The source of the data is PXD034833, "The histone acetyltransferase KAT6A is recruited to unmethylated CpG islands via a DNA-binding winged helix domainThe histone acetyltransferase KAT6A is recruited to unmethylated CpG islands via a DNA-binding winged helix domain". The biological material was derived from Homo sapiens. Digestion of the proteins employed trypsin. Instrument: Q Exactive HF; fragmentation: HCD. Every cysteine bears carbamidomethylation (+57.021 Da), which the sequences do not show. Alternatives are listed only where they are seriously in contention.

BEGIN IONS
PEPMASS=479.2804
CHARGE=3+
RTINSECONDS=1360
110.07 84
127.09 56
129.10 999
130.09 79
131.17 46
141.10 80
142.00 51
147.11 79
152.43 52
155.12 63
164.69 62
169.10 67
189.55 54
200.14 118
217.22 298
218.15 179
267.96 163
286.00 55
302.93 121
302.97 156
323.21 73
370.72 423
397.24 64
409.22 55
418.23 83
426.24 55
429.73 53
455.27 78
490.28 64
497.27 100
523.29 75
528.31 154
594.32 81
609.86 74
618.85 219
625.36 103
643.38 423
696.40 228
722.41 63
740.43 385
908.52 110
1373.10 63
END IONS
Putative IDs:
#1 AKKEAPAPPKAEAK (confidence 99%)
Formula: C64H110N18O19 | Theoretical neutral mass: 1434.8195 Da | Matched intensity: 73% | Cleavages seen: 9 of 13 | Species: Homo sapiens
Peak labels:
- y1, 147.11
- y2, 218.15
- y4, 418.23
- y6, 643.38
- y7, 740.43
- y7²⁺, 370.72
- y9, 908.52
- y10²⁺, 490.28
- y12²⁺, 618.85
- b2, 200.14
- b5, 528.31
- b6, 625.36
- b7, 696.40
- b8²⁺, 397.24
- y1-H2O, 129.10
- y1-NH3, 130.09
- y7-H2O, 722.41
- internal AP-CO, 141.10
- internal AP, 169.10
- internal PPK, 323.21
- internal KEAP, 426.24
- internal PKAEA, 497.27
- internal PPKAE, 523.29
- internal PPKAEA, 594.32